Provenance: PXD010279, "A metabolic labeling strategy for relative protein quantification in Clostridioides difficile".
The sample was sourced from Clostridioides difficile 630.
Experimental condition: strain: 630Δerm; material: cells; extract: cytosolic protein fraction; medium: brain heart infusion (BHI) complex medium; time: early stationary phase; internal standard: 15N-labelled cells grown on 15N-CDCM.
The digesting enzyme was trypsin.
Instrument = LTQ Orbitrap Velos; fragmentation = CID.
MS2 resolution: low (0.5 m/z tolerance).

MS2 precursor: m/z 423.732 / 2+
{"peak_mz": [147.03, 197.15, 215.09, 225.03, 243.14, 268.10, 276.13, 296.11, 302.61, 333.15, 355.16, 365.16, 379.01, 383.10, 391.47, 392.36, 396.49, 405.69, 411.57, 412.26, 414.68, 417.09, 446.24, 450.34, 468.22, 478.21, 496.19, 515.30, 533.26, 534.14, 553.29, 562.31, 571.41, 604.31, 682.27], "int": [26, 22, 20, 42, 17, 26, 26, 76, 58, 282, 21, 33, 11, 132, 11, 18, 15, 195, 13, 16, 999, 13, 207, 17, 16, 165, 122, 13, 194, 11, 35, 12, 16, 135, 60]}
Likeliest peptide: ELASLGEK
Reliability: very high
Runners-up: -
Backbone bonds with an ion: 6 of 7
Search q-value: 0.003
Species: Clostridioides difficile
Precursor neutral mass: 845.449 Da
Assigned peaks:
414.68	parent-H2O++
333.15	y3+
446.24	y4+
533.26	y5+
604.31	y6+
383.10	b4-H2O+
496.19	b5-H2O+
296.11	b3-H2O+
682.27	b7-H2O+
302.61	y6++
225.03	b2-H2O+
553.29	b6-H2O+
147.03	y1+
276.13	y2+
534.14	y5+ isotope